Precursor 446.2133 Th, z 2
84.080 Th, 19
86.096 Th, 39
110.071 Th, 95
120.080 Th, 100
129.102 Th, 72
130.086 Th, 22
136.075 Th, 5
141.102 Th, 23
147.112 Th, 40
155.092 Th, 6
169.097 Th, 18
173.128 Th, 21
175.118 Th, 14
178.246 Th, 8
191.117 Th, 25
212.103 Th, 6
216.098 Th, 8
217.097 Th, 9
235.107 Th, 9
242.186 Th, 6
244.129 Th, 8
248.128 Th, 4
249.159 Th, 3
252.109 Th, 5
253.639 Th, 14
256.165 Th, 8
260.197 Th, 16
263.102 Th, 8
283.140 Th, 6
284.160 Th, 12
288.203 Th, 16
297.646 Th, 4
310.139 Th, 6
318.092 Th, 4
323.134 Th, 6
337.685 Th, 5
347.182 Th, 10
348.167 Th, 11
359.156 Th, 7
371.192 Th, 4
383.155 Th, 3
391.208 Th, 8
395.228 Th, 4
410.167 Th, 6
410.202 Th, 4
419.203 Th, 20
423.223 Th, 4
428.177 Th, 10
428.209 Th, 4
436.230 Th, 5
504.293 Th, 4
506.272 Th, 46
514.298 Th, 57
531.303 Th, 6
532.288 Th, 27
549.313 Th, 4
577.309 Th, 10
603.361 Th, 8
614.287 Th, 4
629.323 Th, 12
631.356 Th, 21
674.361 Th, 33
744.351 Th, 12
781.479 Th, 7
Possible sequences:
1. FDDPELR [0.95]
Formula: C39H58N10O14; Monoisotopic mass: 890.4134 Da; Precursor mass error: -1.5 ppm; Intensity explained: 26%; Bond coverage: 5 of 6; Protein's organism: Prevotella intermedia; Measured neutral mass: 890.412 Da
Fragment annotation: imm. L/I = 86.10 | imm. F = 120.08 | y1 = 175.12 | a2 = 235.11 | b2 = 263.10 | y2 = 288.20 | y4 = 514.30 | y5 = 629.32 | y6 = 744.35

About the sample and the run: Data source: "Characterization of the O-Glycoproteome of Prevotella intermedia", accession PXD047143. Sample source (organism): Prevotella intermedia ATCC 25611 = DSM 20706. The proteins underwent trypsin digestion. The instrument was Orbitrap Fusion Lumos.